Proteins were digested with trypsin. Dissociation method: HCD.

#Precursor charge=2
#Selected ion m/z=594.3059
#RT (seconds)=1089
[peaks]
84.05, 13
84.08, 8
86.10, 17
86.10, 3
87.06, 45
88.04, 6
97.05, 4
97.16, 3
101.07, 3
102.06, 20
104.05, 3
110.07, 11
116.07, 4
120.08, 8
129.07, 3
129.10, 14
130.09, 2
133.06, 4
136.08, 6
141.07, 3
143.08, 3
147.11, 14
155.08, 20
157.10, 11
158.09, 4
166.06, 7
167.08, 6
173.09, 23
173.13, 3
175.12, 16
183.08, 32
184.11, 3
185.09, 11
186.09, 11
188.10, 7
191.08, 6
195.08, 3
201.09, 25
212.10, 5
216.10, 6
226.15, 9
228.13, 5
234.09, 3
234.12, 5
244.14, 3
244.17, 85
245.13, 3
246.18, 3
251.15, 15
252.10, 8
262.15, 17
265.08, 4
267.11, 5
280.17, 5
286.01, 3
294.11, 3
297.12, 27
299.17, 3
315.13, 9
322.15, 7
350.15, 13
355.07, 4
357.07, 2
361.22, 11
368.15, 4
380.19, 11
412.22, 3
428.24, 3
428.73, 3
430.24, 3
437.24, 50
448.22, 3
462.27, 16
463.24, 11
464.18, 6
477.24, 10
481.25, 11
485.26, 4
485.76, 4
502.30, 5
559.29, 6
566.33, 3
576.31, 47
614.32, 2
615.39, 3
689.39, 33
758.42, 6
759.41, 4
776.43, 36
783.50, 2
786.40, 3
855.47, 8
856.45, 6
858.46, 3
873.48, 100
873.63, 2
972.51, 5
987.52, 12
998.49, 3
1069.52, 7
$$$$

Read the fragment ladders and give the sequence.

The neutral mass of the precursor (m/z 594.3059, 2+) is 1186.597 Da.

y ions, from the C-terminus, starting at water plus a proton (19.018):
y1 175.12: +156.10 = R
y2 262.15: +87.03 = S
y3 361.22: +99.07 = V
y4 462.27: +101.05 = T
y5 576.31: +114.04 = N
y6 689.39: +113.08 = L/I
y7 776.43: +87.04 = S
y8 873.48: +97.05 = P
y9 987.52: +114.04 = N
From: last y ion; to: whole peptide (MH+); difference: 200.08 = a gap that fits A + E (order open)

From a start of one proton (1.007), the b ions read from the N-terminal end:
b2 201.09: +200.08 = a gap that fits A + E (order open)
b3 315.13: +114.04 = N

That gives (200.08 Da)NPSLNTVSR; these steps do not settle the rest. L = Leu or Ile.

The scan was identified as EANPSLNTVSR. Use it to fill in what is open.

EA weighs 200.080, for the gap of 200.08.
Total: 1186.594 Da calculated, 1186.597 Da from the precursor.

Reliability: secure
Ions assigned: y(1) at 175.12, y(2) at 262.15, y(3) at 361.22, y(4) at 462.27, y(5) at 576.31, y(6) at 689.39, y(7) at 776.43, y(8) at 873.48, y(8)^2+ at 437.24, y(9) at 987.52, b(2) at 201.09, b(3) at 315.13, y(1)-NH3 at 158.09, y(2)-H2O at 244.14, y(2)-NH3 at 245.13, y(5)-NH3 at 559.29, y(7)-H2O at 758.42, y(7)-NH3 at 759.41, y(8)-H2O at 855.47, y(8)-NH3 at 856.45, y(8)-H2O^2+ at 428.24, y(8)-NH3^2+ at 428.73, y(9)-H2O^2+ at 485.26, y(9)-NH3^2+ at 485.76, b(2)-H2O at 183.08, b(3)-H2O at 297.12, a(1) at 102.06, a(2) at 173.09, PS-CO internal at 157.10, PS-H2O internal at 167.08, NP-CO internal at 184.11, PS internal at 185.09, AN internal at 186.09, NT-CO internal at 188.10, NP internal at 212.10, NT internal at 216.10, LN internal at 228.13, NPSL internal at 412.22, E-H2O immonium at 84.05, L/I immonium at 86.10, N immonium at 87.06